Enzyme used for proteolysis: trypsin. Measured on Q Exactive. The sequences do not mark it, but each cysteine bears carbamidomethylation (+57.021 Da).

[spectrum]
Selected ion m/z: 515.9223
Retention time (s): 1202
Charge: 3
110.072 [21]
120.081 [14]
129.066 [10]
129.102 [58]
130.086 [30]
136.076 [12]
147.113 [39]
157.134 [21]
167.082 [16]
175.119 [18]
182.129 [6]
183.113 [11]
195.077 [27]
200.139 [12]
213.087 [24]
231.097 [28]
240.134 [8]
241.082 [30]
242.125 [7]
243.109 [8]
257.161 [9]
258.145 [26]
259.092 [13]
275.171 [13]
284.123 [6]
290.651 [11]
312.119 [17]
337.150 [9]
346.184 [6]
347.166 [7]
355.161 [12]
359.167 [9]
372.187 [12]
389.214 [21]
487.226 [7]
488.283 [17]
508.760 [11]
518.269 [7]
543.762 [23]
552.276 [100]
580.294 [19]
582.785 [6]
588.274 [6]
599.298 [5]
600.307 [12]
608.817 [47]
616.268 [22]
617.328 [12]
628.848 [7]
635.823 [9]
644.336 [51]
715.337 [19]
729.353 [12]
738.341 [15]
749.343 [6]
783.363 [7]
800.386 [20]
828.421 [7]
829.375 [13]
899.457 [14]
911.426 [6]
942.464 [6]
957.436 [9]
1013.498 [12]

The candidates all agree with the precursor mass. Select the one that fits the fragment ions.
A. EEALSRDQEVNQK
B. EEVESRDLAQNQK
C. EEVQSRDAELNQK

It's A: EEALSRDQEVNQK.

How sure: almost certain
Fragment ions: 129.102 = y1-H2O | 130.086 = y1-NH3 | 147.113 = y1 | 231.097 = a2 | 241.082 = b2-H2O | 243.109 = internal-NQ | 257.161 = y2-H2O | 258.145 = y2-NH3 | 259.092 = b2 | 275.171 = y2 | 312.119 = b3-H2O | 359.167 = internal-SRD | 372.187 = y3-NH3 | 389.214 = y3 | 487.226 = internal-SRDQ | 488.283 = y4 | 508.760 = y8++ | 543.762 = y9-NH3++ | 552.276 = y9++ | 608.817 = y10++ | 617.328 = y5 | 635.823 = y11-NH3++ | 644.336 = y11++ | 783.363 = b7-H2O | 911.426 = b8-H2O